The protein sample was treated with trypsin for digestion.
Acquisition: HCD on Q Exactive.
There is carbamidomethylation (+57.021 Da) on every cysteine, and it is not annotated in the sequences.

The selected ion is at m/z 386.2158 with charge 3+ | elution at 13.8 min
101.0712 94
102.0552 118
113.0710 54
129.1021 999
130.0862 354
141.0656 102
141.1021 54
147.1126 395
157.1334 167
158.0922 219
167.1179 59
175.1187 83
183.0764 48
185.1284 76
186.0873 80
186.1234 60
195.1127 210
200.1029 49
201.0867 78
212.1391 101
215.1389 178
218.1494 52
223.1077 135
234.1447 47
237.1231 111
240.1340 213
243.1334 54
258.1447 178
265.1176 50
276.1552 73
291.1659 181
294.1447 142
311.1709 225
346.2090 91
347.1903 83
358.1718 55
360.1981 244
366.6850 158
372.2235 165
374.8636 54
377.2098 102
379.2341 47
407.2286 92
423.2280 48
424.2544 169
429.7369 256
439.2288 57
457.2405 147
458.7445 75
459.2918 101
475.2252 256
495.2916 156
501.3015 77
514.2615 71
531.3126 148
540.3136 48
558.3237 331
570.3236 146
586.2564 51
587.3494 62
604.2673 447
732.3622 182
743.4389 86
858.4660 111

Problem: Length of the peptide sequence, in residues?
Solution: It has 12 residues.

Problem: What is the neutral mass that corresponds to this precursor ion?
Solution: Neutral mass = 3 × (m/z − 1.00728) = 1155.626 Da.

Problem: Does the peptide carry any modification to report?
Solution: Negative.

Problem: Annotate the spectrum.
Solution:
  147.1126 y1
  234.1447 y2
  291.1659 y3
  501.3015 y5
  558.3237 y6
  743.4389 y8
  372.2235 y8(2+)
  858.4660 y9
  429.7369 y9(2+)
  186.0873 b2
  129.1021 y1-H2O
  130.0862 y1-NH3
  540.3136 y6-H2O
  158.0922 a2
  240.1340 int IGS-H2O
  258.1447 int IGS
  358.1718 int DGKG

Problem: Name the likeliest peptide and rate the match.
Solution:
1. NAIDGKGPIGSK [99%]

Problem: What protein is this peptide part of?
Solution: ATP synthase F(1) complex subunit alpha, mitochondrial (ATP5F1A, P25705), residues 156 to 167.